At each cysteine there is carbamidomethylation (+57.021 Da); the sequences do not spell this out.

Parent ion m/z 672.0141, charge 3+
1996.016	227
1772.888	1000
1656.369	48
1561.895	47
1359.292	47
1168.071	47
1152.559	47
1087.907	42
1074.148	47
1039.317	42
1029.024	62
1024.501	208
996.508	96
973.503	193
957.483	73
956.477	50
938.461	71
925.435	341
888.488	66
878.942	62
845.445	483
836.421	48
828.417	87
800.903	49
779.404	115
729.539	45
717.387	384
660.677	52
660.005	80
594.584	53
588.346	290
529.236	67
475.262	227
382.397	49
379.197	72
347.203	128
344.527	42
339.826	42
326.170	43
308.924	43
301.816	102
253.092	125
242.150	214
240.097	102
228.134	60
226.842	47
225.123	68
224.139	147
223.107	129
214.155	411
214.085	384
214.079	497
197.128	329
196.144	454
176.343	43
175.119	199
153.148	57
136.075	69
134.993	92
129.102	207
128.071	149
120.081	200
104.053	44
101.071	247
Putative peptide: QLTAERDQVQQELQTAR (prob. 0.99)
Modifications: none
Formula: C82H140N28O31
Theoretical neutral mass: 2013.0239 Da
Protein: DNA ligase (lig, P73196)
Protein positions: 228-244
Protein's organism: Synechocystis sp.
Observed mass: 2013.020 Da
Residues whose order the peaks leave open: Q1-L2, E5-V9, T15-A16
Ion assignments:
1996.016	227 ?
1772.888	1000 y15
1656.369	48 ?
1561.895	47 ?
1359.292	47 ?
1168.071	47 ?
1152.559	47 b10-NH3
1087.907	42 ?
1074.148	47 ?
1039.317	42 ?
1029.024	62 ?
1024.501	208 b9-NH3
996.508	96 ?
973.503	193 y8
957.483	73 ?
956.477	50 y8-NH3
938.461	71 ?
925.435	341 b8-NH3
888.488	66 ?
878.942	62 ?
845.445	483 y7
836.421	48 y14++
828.417	87 y7-NH3
800.903	49 y13++
779.404	115 ?
729.539	45 ?
717.387	384 y6
660.677	52 ?
660.005	80 ?
594.584	53 ?
588.346	290 y5
529.236	67 ERDQ internal
475.262	227 y4
382.397	49 ?
379.197	72 ?
347.203	128 y3
344.527	42 ?
339.826	42 ?
326.170	43 b3-NH3
308.924	43 ?
301.816	102 ?
253.092	125 ?
242.150	214 b2
240.097	102 ?
228.134	60 QV internal
226.842	47 ?
225.123	68 b2-NH3
224.139	147 b2-H2O
223.107	129 ?
214.155	411 a2
214.085	384 ?
214.079	497 ?
197.128	329 ?
196.144	454 ?
176.343	43 ?
175.119	199 y1
153.148	57 ?
136.075	69 ?
134.993	92 ?
129.102	207 ?
128.071	149 ?
120.081	200 ?
104.053	44 ?
101.071	247 a1

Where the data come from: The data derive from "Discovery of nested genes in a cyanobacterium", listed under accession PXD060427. In terms of species, the sample is from Synechocystis sp. PCC 6803. Cleavage enzyme: trypsin. For these measurements the instrument was Q Exactive HF. Charge deconvolution was applied to those fragments whose charge was readable.